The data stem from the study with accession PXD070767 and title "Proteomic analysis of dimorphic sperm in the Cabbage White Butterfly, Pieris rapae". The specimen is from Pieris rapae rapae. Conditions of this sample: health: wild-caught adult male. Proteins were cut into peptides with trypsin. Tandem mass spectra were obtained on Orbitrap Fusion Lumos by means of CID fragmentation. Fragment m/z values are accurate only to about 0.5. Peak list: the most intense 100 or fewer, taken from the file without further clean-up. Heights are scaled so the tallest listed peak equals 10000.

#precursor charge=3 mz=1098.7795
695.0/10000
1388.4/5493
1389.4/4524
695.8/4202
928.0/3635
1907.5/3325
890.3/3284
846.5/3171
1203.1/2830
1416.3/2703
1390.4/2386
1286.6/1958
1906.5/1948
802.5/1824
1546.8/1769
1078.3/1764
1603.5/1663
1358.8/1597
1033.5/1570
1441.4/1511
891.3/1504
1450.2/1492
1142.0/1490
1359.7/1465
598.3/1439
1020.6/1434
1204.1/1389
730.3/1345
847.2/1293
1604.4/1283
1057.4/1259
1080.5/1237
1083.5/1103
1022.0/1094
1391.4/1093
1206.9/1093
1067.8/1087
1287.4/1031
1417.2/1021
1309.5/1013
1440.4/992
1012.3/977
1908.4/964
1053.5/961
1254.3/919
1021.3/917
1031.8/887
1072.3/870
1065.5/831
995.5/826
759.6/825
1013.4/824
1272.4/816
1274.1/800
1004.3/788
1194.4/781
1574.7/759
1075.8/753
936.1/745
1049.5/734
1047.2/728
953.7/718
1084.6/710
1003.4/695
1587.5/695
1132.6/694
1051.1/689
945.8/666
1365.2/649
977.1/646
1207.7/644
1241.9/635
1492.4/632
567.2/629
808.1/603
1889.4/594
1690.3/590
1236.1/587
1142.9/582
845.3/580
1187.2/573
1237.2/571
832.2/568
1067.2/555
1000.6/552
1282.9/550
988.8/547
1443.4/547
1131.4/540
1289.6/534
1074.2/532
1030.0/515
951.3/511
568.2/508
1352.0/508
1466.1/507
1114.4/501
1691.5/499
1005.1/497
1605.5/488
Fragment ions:
y4	567.2
y10^2	695.0
y5	730.3
y11^2	759.6
b14^2	802.5
y13^2	846.5
y6	890.3
y6 isotope	891.3
y14^2	928.0
b17^2	953.7
y7	1003.4
b9	1012.3
y15^2	1021.3
y16^2	1078.3
b10	1083.5
b10 isotope	1084.6
y8-NH3	1114.4
y8	1131.4
y18^2	1142.0
b21^2	1203.1
y19^2	1206.9
b12	1254.3
b22^2	1282.9
y20^2	1286.6
y22^2	1358.8
y10	1388.4
y10 isotope	1389.4
y23^2	1416.3
b13	1440.4
b26^2	1574.7
y12-NH3	1587.5
b14	1603.5
y13	1691.5
b17	1906.5
Match: SYNVDGSC(cam)EAGNWYSSEPC(cam)QIC(cam)YC(cam)IFK - 0.99
Modifications: carbamidomethylation on C8, carbamidomethylation on C19, carbamidomethylation on C22 and carbamidomethylation on C24
Formula: C141H200N36O48S4
Theoretical neutral mass: 3293.3199 Da
Precursor mass error: -1.0 ppm
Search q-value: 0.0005